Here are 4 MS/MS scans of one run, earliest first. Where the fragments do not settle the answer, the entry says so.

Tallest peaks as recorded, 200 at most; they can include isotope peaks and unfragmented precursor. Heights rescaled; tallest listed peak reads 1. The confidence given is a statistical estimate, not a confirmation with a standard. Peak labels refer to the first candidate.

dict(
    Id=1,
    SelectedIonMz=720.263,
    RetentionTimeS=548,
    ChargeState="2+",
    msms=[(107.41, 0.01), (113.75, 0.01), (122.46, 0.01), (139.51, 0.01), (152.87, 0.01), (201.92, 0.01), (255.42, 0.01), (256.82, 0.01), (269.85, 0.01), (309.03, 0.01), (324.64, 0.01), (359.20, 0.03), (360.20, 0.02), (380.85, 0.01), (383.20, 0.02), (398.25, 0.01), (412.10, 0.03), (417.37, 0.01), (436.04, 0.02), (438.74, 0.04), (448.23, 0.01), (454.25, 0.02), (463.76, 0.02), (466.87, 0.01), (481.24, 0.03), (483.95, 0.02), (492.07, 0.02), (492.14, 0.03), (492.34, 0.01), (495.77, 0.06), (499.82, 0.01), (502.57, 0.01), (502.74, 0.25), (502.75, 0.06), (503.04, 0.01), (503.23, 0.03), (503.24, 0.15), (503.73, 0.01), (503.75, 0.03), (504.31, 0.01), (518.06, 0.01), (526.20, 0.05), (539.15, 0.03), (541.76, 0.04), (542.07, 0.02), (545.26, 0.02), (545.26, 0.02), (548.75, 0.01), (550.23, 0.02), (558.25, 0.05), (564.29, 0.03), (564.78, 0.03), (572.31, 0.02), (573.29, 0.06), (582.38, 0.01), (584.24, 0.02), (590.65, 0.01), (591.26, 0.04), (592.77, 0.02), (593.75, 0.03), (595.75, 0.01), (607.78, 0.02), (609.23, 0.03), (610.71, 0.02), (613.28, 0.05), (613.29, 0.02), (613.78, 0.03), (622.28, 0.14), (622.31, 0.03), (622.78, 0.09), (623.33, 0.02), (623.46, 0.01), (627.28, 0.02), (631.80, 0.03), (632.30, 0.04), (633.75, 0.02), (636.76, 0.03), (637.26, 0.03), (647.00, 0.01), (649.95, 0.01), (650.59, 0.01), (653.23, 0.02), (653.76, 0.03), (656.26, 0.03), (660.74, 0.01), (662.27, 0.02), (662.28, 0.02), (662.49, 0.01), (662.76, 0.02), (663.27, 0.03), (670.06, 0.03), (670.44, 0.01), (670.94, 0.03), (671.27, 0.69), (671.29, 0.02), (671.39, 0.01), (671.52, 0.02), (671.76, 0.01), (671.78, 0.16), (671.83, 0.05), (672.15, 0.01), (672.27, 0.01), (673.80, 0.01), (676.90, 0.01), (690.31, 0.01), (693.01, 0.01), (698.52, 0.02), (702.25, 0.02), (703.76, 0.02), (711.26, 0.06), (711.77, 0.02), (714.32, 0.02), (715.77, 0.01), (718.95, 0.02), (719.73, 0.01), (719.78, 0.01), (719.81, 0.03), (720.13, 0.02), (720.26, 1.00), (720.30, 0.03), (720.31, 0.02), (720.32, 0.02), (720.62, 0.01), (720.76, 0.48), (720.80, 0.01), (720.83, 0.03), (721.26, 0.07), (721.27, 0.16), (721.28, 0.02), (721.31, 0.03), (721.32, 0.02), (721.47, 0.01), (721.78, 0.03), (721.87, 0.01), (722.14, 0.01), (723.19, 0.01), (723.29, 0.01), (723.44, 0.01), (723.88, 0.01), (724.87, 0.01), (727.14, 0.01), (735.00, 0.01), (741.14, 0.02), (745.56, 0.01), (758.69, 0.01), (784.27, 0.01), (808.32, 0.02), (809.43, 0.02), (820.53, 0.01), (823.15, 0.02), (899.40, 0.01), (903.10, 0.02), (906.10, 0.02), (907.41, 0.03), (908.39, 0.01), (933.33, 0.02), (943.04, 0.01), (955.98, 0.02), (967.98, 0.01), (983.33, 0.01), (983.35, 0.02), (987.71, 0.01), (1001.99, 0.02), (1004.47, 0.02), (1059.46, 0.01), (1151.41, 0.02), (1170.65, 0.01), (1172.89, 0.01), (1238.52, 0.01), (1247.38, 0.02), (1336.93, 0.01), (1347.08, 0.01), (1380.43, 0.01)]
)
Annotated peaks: 359.20: y3, 526.20: y4, 907.41: y7, 1004.47: y8, 502.74: y8++, 636.76: y10++, 436.04: b3, 809.43: y7-H3PO4, 983.33: b8-H3PO4, 1247.38: b10-H2O, 671.27: precursor-H3PO4++, 711.26: precursor-H2O++
Likeliest peptide: S(ph)S(ph)TPPRQS(ph)PSR
Estimated confidence: 0.45
Close rivals: S(ph)ST(ph)PPRQS(ph)PSR (0.40)
The fragments leave the site open.
Protein match: Serine/arginine repetitive matrix protein 2 (SRRM2, Q9UQ35) | Position in protein: 901-911

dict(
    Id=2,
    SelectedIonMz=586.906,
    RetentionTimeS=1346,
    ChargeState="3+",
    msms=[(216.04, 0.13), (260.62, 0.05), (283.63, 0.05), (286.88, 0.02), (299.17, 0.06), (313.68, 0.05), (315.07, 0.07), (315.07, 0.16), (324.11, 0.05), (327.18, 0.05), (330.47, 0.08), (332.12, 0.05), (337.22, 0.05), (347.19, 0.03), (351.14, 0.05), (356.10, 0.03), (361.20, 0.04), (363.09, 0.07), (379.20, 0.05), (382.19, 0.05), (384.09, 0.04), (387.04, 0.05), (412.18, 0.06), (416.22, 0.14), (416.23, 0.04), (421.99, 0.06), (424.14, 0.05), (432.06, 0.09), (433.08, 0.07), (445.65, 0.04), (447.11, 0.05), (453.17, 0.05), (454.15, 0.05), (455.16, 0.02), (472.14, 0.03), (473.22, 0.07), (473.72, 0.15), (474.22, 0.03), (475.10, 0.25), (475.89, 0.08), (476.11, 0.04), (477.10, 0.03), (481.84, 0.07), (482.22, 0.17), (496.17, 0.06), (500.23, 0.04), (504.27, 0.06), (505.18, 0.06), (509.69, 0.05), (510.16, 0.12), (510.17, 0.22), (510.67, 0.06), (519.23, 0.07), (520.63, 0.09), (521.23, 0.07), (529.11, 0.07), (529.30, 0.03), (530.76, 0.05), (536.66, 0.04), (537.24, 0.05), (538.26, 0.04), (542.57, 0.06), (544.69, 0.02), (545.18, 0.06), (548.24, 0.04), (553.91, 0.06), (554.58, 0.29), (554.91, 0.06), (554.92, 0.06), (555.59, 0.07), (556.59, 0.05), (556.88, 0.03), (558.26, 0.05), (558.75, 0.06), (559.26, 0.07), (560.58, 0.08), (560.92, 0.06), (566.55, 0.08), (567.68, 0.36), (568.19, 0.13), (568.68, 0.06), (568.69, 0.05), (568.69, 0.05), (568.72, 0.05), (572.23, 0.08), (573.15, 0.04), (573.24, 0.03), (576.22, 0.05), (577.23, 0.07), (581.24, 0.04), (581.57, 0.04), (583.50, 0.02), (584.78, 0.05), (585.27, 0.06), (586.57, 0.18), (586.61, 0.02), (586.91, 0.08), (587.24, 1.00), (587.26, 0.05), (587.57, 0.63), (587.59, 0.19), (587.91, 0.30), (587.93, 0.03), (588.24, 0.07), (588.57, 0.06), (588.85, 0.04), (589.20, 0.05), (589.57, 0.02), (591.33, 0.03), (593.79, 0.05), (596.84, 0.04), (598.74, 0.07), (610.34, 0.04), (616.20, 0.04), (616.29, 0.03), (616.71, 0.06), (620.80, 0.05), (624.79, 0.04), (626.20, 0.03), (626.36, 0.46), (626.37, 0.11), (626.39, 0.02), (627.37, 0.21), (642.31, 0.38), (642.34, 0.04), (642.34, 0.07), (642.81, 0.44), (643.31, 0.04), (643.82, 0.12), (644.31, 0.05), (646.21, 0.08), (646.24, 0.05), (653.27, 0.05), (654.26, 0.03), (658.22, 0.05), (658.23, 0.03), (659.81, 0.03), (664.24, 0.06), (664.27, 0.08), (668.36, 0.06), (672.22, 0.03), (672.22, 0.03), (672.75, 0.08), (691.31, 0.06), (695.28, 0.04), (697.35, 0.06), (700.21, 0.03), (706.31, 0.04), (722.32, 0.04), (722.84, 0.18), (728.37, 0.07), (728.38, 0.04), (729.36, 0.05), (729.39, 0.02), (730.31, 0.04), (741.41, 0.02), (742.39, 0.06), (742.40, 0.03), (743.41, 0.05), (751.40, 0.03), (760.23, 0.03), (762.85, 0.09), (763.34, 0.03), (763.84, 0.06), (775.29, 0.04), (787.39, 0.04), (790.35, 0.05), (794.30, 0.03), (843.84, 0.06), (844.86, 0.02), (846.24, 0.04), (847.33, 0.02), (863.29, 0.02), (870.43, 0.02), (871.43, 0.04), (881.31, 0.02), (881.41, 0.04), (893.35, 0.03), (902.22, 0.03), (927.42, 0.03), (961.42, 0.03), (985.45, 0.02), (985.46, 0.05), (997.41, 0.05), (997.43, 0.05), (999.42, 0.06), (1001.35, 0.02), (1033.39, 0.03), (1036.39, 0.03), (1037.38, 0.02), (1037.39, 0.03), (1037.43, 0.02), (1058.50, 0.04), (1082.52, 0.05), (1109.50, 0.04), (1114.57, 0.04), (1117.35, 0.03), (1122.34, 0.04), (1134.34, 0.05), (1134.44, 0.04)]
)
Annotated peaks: 504.27: y4, 728.37: y6, 473.22: y8++, 1058.50: y9, 593.79: y10++, 642.31: y11++, 722.32: y12++, 843.84: y13++, 315.07: b2, 475.10: b3, 700.21: b5, 927.42: y8-H2O, 584.78: y10-H2O++, 585.27: y10-NH3++, 447.11: a3, 672.22: a5, 553.91: precursor-H3PO4+++, 586.57: precursor+++, 216.04: Imm-Y(ph), 473.72: y8++ 13C, 474.22: y8++ 13C2, 476.11: b3 13C, 586.91: precursor+++ 13C, 642.81: y11++ 13C, 643.31: y11++ 13C2
Likeliest peptide: AY(ph)C(cam)PQIGC(cam)SHTDIR via the M+1 peak
Estimated confidence: 0.85
Calculated mass: 1756.7062 Da | Explained intensity: 18% | Protein match: E3 SUMO-protein ligase NSE2 (NSMCE2, Q96MF7) | Position in protein: 208-221

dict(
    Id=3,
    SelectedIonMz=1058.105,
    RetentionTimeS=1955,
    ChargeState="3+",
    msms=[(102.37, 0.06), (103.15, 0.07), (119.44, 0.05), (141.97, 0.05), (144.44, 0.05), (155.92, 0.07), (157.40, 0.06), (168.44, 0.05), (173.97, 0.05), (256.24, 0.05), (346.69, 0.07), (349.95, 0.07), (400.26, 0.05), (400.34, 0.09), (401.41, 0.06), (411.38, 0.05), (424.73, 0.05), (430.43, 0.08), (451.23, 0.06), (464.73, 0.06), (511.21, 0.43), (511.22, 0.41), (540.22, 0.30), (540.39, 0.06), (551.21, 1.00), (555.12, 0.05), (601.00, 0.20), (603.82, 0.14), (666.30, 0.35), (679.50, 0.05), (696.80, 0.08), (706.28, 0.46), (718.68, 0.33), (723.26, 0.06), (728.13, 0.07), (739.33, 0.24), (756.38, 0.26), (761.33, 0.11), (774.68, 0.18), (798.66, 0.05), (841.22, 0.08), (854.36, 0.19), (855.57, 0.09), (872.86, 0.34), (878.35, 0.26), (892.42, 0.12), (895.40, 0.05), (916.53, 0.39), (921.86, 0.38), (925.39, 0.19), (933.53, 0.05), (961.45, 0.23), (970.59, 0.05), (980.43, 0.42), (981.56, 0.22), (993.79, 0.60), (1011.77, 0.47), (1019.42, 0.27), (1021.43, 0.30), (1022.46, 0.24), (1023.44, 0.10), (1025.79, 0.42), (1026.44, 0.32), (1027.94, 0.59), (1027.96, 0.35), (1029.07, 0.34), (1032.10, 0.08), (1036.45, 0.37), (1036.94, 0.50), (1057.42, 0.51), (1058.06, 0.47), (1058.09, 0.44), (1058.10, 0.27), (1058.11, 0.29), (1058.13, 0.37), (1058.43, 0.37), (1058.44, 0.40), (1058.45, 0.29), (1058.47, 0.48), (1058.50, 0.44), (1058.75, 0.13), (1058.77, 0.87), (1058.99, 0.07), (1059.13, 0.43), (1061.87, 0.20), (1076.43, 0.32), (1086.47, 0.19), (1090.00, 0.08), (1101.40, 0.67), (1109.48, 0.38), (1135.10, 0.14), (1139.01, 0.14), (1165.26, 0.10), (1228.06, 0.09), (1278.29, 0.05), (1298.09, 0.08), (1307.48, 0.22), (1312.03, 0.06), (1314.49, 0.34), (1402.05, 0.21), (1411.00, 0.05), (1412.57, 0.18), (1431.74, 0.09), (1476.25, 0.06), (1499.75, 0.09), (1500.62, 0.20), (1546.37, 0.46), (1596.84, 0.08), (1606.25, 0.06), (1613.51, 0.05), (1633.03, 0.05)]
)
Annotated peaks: 540.22: y4, 1101.40: y9, 551.21: y9++, 1314.49: y11, 706.28: y12++, 878.35: y15++, 854.36: b8, 925.39: b9, 1026.44: b10, 1036.45: b19++, 723.26: b7-H2O, 756.38: b8-H3PO4, 1109.48: b11-H3PO4, 872.86: b16-NH3++, 1027.94: b19-NH3++, 1058.10: precursor+++
Likeliest peptide: HGGS(ph)PQPLATT(ph)PLSQEPVNPPS(ph)EAS(ph)PTR
Estimated confidence: 0.45
Close rivals: HGGS(ph)PQPLATTPLS(ph)QEPVNPPS(ph)EAS(ph)PTR (0.10); HGGS(ph)PQPLATT(ph)PLSQEPVNPPS(ph)EASPT(ph)R (0.10)
The fragments leave the site open.

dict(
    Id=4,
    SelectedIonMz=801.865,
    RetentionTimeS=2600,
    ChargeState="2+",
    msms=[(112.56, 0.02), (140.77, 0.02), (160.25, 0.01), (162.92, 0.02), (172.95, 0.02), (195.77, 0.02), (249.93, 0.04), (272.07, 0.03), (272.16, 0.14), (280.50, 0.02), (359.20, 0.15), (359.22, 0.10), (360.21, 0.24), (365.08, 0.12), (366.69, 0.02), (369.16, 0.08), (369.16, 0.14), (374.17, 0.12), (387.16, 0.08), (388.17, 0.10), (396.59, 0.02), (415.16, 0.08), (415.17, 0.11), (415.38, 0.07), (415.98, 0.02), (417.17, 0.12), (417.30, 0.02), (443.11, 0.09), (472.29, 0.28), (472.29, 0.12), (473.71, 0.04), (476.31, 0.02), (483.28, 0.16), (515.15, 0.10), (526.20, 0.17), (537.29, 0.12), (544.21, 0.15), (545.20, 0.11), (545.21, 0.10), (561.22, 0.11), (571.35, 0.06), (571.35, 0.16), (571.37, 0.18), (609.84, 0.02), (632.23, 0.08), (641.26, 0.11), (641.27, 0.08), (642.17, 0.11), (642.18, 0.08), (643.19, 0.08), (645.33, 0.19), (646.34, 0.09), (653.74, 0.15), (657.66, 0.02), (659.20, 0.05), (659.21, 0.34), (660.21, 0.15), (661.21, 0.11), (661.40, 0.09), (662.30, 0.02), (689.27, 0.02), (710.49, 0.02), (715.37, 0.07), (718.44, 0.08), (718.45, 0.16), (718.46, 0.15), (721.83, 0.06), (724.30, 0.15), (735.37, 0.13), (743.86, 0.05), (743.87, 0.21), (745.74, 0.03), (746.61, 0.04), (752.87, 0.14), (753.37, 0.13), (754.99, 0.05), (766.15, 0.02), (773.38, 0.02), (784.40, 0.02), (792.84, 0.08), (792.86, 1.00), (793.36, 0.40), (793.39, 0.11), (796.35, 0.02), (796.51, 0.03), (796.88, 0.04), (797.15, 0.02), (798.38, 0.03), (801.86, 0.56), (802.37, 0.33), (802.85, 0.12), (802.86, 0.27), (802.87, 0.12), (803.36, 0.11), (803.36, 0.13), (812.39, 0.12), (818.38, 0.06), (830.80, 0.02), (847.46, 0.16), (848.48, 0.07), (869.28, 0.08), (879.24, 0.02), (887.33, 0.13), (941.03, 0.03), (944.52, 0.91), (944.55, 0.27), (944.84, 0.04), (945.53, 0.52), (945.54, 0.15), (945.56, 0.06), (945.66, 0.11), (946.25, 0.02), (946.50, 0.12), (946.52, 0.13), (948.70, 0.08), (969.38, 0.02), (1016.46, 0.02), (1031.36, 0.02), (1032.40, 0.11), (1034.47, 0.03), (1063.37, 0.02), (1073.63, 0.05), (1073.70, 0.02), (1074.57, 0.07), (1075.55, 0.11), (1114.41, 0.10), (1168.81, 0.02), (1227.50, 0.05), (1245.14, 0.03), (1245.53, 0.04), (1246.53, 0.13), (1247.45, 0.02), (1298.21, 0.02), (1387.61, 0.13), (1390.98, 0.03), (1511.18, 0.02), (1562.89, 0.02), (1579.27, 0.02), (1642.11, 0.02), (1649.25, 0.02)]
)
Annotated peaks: 359.20: y3, 472.29: y4, 571.35: y5, 718.44: y6, 847.46: y7, 944.52: y8, 537.29: y9++, 1387.61: y11, 659.21: b5, 645.33: y11-H3PO4++, 365.08: b3-H2O, 561.22: b5-H3PO4, 642.18: b5-NH3, 1114.41: b9-NH3, 1227.50: b10-NH3, 752.87: precursor-H3PO4++, 792.86: precursor-H2O++, 801.86: precursor++, 660.21: b5 13C, 661.21: b5 13C2, 753.37: precursor-H3PO4++ 13C, 793.36: precursor-H2O++ 13C, 802.37: precursor++ 13C, 802.86: precursor++ 13C2, 802.87: precursor++ 13C2, 803.36: precursor++ 13C3, 945.53: y8 13C
Likeliest peptide: QSS(ph)FEPEFVISPR
Estimated confidence: 0.75
Close rivals: QS(ph)SFEPEFVISPR (0.20)
The fragments leave the site open.
Protein match: RecQ-mediated genome instability protein 1 (RMI1, Q9H9A7) | Position in protein: 282-294

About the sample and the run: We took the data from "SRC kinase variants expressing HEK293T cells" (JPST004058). The sample analysed here came from Homo sapiens. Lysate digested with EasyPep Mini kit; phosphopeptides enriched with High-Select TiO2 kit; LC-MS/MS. The sample: strain: HEK293T; material: cell lysate; extract: TiO2 phosphopeptide enrichment. Protein digestion was performed with trypsin.